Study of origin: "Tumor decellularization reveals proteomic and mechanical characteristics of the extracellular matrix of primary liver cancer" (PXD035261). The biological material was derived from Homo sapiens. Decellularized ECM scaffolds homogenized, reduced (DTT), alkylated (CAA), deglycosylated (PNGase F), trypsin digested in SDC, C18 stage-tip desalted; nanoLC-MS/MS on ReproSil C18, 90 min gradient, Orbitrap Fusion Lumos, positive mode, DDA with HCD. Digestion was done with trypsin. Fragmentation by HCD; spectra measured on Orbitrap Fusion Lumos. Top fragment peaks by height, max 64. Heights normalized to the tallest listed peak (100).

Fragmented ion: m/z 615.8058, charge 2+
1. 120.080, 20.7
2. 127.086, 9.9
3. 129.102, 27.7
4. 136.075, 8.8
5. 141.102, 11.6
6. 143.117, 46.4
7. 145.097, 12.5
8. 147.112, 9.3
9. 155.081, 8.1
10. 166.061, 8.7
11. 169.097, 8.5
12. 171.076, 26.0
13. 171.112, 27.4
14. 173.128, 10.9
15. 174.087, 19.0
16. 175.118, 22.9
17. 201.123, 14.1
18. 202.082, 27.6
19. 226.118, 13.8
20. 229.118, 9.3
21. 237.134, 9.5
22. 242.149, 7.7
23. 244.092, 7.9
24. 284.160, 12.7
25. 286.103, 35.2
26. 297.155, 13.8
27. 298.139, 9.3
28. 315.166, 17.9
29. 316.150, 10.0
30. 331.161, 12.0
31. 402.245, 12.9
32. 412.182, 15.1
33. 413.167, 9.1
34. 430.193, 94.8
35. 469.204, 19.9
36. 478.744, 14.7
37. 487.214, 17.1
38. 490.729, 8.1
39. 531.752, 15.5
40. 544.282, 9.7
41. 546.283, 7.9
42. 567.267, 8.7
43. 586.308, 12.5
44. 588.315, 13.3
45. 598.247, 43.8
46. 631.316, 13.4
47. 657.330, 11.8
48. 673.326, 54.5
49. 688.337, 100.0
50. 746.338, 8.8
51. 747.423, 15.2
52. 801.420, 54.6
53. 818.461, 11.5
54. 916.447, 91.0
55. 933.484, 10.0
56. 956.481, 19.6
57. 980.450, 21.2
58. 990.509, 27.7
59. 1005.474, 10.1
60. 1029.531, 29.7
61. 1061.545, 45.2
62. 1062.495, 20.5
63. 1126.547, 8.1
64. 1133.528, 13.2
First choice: NSLDIGNDNIR
Certainty: near certain, 99%
Modified residues: none
Molecular formula: C49H83N17O20
Calculated monoisotopic mass: 1229.6000 Da
Bonds covered: 7 of 10
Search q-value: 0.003
From protein: Collagen alpha-3(VI) chain (COL6A3, P12111)
Location: 667-677
Taxon: Homo sapiens
Cleavage: one end was not made by the enzyme
Ions assigned:
- a2, 174.087
- y1, 175.118
- b2, 202.082
- b3-H2O, 297.155
- b3-NH3, 298.139
- b3, 315.166
- internal SLD, 316.150
- y3, 402.245
- b4-H2O, 412.182
- b4-NH3, 413.167
- b4, 430.193
- y5, 631.316
- y6, 688.337
- y7, 801.420
- y8, 916.447
- y9, 1029.531